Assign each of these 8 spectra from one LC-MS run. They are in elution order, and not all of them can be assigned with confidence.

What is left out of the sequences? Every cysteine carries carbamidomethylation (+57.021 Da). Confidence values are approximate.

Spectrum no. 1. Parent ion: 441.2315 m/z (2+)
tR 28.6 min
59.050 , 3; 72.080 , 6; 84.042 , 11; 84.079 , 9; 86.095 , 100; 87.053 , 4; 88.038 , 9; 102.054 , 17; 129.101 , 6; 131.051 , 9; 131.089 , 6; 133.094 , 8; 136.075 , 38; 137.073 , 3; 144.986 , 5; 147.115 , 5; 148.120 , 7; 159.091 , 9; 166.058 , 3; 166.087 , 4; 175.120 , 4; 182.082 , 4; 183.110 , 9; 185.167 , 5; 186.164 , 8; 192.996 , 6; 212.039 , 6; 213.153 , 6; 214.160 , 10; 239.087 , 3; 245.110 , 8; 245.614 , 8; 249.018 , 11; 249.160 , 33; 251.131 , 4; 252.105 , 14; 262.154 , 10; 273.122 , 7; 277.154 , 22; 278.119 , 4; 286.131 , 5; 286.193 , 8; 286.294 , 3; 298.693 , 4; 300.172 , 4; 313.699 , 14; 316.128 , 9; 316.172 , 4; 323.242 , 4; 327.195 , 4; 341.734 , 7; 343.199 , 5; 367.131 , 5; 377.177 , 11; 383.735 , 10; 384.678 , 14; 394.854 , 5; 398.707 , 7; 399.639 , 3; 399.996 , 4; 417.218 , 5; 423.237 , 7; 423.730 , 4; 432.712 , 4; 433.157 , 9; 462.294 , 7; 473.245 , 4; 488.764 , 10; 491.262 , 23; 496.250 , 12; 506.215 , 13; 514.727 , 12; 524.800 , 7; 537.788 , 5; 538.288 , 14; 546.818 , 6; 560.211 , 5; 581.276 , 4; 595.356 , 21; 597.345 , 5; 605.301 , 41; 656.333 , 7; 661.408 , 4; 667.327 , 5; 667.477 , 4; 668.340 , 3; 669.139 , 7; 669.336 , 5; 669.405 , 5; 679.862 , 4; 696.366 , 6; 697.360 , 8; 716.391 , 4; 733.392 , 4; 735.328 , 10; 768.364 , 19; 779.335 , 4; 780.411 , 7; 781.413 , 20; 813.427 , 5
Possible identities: unknown
Observed mass: 880.448 Da

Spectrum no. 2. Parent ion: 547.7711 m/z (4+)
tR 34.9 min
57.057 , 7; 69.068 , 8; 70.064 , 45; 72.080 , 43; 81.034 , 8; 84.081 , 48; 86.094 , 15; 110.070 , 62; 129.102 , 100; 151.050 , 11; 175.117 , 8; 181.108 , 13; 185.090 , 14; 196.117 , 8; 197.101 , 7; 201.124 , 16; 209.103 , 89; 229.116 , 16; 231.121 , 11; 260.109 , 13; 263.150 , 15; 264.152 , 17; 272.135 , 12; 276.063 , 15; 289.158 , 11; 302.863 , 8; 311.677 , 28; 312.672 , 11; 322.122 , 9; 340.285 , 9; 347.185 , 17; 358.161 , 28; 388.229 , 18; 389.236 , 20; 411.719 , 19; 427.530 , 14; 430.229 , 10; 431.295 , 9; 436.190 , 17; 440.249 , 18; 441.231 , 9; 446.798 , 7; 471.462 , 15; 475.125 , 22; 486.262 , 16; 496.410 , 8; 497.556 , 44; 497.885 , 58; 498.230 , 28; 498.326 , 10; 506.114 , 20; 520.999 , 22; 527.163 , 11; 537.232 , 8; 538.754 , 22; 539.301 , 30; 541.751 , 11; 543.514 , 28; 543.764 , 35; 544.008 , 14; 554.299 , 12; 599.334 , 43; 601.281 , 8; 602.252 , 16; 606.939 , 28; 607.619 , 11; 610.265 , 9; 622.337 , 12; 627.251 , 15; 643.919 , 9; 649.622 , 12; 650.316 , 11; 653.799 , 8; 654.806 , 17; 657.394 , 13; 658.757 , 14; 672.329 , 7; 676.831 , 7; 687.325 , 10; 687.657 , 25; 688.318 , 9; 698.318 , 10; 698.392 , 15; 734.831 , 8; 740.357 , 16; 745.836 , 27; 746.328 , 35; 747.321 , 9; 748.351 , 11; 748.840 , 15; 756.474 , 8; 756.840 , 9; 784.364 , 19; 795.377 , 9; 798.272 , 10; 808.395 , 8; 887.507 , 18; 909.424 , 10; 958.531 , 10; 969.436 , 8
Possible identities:
1. KLEDIVPSSHNCDAPHVNR (confidence 0.75)
Observed mass: 2187.055 Da
Explained peaks: 70.064: immonium P, 72.080: immonium V, 84.081: immonium K-NH3, 86.094: immonium L/I, 110.070: immonium H, 175.117: y1, 263.150: y4++, 272.135: y2-NH3, 289.158: y2, 311.677: y5++, 358.161: internal LED, 388.229: y3, 389.236: b7-H2O++, 436.190: y11+++, 486.262: b4, 497.556: y13+++, 527.163: internal HNCD, 541.751: y9++, 543.514: precursor-NH3++++, 543.764: precursor-NH3++++ 13C, 599.334: b5, 610.265: y10++, 622.337: y5, 649.622: y17+++, 653.799: y11++, 687.325: y18+++, 687.657: y18+++ 13C, 745.836: y13++, 748.351: b13++, 795.377: y14++, 808.395: y7, 909.424: y16++

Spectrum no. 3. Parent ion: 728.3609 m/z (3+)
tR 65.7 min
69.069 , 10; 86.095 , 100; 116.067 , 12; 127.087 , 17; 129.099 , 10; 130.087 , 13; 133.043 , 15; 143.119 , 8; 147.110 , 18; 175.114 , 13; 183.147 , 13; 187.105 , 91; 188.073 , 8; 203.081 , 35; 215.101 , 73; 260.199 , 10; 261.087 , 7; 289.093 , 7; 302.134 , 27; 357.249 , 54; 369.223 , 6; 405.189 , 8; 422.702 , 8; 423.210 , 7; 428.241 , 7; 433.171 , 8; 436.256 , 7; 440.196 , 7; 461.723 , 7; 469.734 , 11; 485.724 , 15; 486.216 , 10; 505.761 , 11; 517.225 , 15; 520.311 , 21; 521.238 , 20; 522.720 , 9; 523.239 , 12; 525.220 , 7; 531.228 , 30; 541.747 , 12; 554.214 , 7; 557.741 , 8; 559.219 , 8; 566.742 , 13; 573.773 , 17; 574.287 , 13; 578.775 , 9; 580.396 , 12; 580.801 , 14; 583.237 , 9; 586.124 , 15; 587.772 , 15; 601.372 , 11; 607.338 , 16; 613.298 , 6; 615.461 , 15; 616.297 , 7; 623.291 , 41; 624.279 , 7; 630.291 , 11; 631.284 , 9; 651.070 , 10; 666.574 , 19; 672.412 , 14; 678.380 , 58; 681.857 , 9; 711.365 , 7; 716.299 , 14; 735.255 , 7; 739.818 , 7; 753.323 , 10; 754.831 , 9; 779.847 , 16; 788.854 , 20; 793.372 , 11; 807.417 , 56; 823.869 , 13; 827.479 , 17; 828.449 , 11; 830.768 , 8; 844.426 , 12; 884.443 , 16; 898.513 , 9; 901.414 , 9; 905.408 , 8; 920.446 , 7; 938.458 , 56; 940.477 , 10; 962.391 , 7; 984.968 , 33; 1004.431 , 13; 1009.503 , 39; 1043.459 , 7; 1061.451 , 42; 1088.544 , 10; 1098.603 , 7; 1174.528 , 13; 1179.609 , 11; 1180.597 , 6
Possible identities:
1. DVSN(deam)KEGLCGIAMEASYPIK (confidence 0.90)
Monoisotopic mass: 2182.0286 Da
Intensity explained: 57%
Observed mass: 2182.061 Da
Explained peaks: 86.095: immonium L/I, 130.087: y1-NH3, 133.043: immonium C(cam), 147.110: y1, 187.105: a2, 215.101: b2, 260.199: y2, 261.087: internal ME, 302.134: b3, 357.249: y3, 422.702: b8++, 469.734: y8++, 520.311: y4, 522.720: b10-NH3++, 531.228: b10++, 578.775: b11-H2O++, 587.772: b11++, 607.338: y5, 623.291: b12++, 678.380: y6, 753.323: b14++, 779.847: b15-H2O++, 788.854: b15++, 807.417: y7, 823.869: b16-NH3++, 920.446: y8-H2O, 938.458: y8, 984.968: y18++, 1004.431: b9, 1009.503: y9, 1043.459: b10-H2O, 1061.451: b10, 1174.528: b11, 1179.609: y11

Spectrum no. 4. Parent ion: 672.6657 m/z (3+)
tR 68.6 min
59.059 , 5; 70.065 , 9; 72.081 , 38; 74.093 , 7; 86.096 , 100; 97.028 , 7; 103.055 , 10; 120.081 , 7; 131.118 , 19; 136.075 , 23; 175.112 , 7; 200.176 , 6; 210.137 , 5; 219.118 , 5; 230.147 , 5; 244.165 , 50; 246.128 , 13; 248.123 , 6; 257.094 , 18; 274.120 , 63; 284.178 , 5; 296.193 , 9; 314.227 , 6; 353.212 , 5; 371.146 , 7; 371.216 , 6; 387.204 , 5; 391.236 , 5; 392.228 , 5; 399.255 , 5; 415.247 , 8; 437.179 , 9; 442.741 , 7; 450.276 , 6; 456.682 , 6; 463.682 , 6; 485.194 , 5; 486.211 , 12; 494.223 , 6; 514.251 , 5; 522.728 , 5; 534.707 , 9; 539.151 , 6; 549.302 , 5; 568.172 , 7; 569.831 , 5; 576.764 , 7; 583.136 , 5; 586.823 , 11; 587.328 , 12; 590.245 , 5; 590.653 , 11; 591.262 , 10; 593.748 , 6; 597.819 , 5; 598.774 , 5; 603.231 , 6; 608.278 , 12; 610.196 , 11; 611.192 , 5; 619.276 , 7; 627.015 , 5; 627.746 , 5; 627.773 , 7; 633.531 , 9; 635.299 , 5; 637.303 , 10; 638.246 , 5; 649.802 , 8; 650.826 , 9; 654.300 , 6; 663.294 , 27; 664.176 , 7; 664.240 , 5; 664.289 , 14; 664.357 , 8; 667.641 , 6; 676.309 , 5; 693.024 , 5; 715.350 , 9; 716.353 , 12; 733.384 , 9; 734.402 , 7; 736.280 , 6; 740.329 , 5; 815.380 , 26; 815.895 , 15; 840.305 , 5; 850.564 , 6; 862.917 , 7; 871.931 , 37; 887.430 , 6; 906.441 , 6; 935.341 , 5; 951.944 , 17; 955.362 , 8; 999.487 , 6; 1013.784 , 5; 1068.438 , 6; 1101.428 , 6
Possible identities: unassigned
Observed mass: 2014.975 Da

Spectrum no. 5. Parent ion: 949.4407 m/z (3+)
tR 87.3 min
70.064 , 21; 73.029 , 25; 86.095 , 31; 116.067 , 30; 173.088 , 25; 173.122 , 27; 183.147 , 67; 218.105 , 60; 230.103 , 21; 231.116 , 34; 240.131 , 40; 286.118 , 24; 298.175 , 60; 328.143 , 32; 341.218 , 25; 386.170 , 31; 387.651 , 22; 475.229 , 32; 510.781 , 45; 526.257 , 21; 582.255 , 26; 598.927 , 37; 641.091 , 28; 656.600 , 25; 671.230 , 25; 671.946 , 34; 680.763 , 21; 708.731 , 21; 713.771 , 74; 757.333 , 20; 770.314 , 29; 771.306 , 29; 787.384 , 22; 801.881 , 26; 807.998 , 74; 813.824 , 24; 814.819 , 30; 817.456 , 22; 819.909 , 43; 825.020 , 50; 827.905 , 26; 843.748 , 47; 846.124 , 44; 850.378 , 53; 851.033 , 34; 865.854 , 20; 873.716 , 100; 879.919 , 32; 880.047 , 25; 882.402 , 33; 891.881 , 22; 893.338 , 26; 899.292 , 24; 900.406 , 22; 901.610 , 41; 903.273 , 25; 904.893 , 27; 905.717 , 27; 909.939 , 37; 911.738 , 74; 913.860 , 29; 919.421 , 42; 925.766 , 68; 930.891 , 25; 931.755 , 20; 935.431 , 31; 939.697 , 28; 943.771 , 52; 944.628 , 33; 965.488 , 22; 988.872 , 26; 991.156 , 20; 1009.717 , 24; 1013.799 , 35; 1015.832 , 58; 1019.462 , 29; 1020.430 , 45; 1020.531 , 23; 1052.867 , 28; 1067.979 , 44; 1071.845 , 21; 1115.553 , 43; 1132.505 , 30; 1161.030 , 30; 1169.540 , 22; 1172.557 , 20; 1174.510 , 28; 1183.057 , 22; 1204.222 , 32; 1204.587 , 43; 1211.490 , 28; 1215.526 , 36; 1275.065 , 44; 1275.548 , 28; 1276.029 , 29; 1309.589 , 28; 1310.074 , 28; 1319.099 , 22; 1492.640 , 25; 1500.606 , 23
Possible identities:
1. LPSPMGESAVDCGSLSSLPDVSFTIGGK + a potassium ion in place of a proton (+37.956 Da) (site open) (confidence 0.40)
Observed mass: 2845.300 Da
Explained peaks: 70.064: immonium P, 86.095: immonium L/I, 183.147: a2, 298.175: b3, 850.378: y25+++, 911.738: y27+++, 943.771: precursor-NH3+++, 1020.531: y10, 1067.979: y21++, 1132.505: y22++, 1161.030: y23++, 1275.065: y25++, 1309.589: y26-H2O++, 1310.074: y26-NH3++

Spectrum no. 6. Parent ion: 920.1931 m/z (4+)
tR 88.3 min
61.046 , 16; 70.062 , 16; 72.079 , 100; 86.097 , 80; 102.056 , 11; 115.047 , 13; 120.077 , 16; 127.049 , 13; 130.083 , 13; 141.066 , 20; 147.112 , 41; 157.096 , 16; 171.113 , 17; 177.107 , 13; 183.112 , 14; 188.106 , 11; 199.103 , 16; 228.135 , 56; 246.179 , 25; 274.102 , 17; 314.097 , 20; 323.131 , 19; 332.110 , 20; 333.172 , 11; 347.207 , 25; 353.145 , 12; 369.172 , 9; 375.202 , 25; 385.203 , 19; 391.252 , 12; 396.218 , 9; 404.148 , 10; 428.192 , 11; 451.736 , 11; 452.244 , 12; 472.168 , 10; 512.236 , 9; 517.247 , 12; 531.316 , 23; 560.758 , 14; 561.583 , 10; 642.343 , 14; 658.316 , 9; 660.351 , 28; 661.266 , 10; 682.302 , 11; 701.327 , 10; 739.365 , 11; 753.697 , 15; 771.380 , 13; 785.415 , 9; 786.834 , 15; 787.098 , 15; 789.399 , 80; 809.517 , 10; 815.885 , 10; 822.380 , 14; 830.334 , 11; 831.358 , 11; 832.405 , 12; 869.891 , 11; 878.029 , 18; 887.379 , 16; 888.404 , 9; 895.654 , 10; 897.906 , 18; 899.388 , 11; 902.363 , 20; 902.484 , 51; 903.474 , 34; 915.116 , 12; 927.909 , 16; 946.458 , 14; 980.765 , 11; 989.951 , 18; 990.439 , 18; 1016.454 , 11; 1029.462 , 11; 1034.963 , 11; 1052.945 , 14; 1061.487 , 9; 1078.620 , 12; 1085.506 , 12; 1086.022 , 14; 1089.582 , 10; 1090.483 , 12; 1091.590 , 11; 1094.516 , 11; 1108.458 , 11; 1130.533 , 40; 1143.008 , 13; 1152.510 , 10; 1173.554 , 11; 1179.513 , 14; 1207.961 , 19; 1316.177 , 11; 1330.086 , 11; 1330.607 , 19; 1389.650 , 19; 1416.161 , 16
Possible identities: unknown
Observed mass: 3676.743 Da

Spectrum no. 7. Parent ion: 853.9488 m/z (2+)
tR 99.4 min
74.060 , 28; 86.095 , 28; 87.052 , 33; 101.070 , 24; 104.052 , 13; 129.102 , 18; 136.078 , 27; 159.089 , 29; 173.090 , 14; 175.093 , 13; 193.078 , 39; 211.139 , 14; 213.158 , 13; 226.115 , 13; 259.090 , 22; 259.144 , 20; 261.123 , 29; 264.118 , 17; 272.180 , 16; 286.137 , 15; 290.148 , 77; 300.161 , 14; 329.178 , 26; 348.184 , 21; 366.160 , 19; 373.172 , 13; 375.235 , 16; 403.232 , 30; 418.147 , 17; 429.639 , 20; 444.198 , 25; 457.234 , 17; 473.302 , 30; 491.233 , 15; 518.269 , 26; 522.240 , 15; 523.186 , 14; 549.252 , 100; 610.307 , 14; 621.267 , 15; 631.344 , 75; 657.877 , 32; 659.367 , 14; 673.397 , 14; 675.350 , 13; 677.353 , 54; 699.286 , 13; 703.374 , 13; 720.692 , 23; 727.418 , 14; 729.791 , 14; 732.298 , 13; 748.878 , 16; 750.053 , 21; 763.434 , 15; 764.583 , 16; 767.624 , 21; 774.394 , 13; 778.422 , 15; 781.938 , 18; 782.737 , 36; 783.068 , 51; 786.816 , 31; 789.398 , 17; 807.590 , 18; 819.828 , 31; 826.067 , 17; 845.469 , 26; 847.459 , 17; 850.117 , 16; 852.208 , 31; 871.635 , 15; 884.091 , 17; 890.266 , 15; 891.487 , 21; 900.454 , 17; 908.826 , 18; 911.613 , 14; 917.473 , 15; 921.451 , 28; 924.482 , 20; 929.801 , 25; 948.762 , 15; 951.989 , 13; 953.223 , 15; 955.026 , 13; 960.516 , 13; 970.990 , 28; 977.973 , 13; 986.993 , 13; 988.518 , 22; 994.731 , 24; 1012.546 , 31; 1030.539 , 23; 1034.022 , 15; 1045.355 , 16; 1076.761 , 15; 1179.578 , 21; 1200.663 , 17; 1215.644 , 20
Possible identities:
1. (carb)-FVIDIANTLKPSTASS (confidence 0.90)
Monoisotopic mass: 1705.8887 Da
Intensity explained: 25%
Observed mass: 1705.883 Da
Explained peaks: 74.060: immonium T, 86.095: immonium L/I, 264.118: y3, 290.148: b2, 375.235: a3, 403.232: b3, 518.269: b4, 549.252: y6, 631.344: b5, 677.353: y7, 891.487: y9, 900.454: b8-NH3, 917.473: b8, 1012.546: b9-H2O, 1030.539: b9

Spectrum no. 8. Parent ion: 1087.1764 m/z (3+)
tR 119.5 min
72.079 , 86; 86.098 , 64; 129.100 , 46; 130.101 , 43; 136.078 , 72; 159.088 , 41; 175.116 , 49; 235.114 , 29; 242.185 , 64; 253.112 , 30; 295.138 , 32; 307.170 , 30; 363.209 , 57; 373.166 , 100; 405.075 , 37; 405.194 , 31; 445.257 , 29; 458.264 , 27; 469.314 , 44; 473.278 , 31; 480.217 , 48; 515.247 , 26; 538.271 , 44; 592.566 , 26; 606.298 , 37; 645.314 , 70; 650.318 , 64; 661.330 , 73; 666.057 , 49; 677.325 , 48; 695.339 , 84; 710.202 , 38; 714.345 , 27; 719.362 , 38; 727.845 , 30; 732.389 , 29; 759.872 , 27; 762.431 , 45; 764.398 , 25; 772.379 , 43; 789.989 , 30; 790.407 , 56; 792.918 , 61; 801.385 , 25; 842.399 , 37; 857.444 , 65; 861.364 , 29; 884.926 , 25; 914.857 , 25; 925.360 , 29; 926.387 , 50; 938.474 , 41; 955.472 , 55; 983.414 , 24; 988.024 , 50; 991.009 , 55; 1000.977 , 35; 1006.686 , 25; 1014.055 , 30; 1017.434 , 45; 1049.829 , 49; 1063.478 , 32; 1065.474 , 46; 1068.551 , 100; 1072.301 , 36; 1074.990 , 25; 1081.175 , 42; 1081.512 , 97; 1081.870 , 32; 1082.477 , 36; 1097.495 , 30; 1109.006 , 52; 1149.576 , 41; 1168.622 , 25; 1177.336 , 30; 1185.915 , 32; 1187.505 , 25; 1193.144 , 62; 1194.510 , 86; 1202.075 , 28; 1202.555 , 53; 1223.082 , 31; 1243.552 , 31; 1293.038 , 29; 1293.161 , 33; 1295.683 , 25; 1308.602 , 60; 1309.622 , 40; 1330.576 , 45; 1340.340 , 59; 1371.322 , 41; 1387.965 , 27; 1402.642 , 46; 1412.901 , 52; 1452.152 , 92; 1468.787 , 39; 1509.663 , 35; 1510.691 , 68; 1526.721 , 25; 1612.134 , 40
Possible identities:
1. LKDTWNVWSEYGNMSSATVFFILNQMR plus a sodium ion in place of a proton (+21.982 Da), site not determined (confidence 0.25)
Observed mass: 3258.507 Da
Explained peaks: 72.079: immonium V, 86.098: immonium L/I, 136.078: immonium Y, 159.088: immonium W, 175.116: y1, 242.185: b2, 458.264: b4, 661.330: y5, 857.444: b7, 1065.474: y18++, 1068.551: y8, 1081.175: precursor-H2O+++, 1081.512: precursor-NH3+++, 1109.006: y19++, 1243.552: b21++, 1308.602: y22++, 1452.152: y24++, 1509.663: y25++

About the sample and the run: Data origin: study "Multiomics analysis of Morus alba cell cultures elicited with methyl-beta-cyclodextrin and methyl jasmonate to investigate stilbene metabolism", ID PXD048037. Species of origin: Morus alba. Conditions of this sample: material: suspension culture cells; extract: total protein, phenol extraction, tryptic digest; time: 72 h. The proteins had been digested by trypsin. Peptides were fragmented with CID and the spectra were recorded on 6550 iFunnel Q-TOF LC/MS.